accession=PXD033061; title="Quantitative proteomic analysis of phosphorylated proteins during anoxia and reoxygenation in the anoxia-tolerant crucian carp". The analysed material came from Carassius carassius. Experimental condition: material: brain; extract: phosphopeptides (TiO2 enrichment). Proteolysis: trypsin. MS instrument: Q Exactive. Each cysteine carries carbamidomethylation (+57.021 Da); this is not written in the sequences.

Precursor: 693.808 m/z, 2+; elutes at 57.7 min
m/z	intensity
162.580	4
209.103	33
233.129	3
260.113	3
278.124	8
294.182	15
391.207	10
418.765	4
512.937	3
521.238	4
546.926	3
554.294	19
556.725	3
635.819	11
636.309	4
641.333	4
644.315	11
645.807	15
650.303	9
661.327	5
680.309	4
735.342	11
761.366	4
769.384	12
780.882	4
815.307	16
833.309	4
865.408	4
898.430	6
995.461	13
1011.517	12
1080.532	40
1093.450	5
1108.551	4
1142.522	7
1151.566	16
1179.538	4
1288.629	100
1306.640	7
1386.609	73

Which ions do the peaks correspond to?
294.182 y(2)+
554.294 y(4)+
641.333 y(5)+
769.384 y(7)+
898.430 y(8)+
1011.517 y(9)+
209.103 b(2)+
833.309 b(8)+
1093.450 b(10)+
1080.532 y(10)-H3PO4+
1151.566 y(11)-H3PO4+
278.124 b(3)-H3PO4+
391.207 b(4)-H3PO4+
735.342 b(8)-H3PO4+
815.307 b(8)-H2O+
995.461 b(10)-H3PO4+
1142.522 b(11)-H3PO4+
1386.609 p+

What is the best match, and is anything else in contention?
HAS(ph)LEGASPYFK
Est. probability: 0.99
Alternatives: none found

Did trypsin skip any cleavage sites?
Missed cleavages: none.